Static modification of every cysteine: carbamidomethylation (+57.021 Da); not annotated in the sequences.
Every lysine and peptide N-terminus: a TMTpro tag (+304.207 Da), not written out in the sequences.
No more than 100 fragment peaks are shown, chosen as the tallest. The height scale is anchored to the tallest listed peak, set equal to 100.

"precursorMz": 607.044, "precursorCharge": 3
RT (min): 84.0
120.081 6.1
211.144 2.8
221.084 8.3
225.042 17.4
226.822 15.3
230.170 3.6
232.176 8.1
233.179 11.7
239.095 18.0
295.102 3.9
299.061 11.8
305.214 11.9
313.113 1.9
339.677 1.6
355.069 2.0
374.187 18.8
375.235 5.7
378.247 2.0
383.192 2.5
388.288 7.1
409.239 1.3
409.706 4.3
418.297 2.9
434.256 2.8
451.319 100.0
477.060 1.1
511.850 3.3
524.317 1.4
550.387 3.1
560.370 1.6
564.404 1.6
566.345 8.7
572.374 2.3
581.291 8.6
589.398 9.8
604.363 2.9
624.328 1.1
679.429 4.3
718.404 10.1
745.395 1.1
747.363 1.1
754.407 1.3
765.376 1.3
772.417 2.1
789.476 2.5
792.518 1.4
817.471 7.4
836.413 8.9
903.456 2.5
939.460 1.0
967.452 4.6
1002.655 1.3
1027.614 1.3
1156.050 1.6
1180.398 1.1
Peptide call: LGENVPLLIDK (very strong)
Elemental formula: C71[13C]14H145N15[15N]4O23 | Intensity explained: 42% | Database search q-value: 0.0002 | Observed mass: 1818.110 Da
Assigned peaks: 451.319 is y1 +K | 566.345 is y2 +D | 679.429 is y3 +I | 792.518 is y4 +L | 1002.655 is y6 +PL | 418.297 is b1 +L | 604.363 is b3 +GE | 718.404 is b4 +N | 817.471 is b5 +V | 1027.614 is b7 +PL | 789.476 is a5 | 305.214 is intact tag

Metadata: Proteins were proteolysed with trypsin. MS instrument: Orbitrap Fusion Lumos.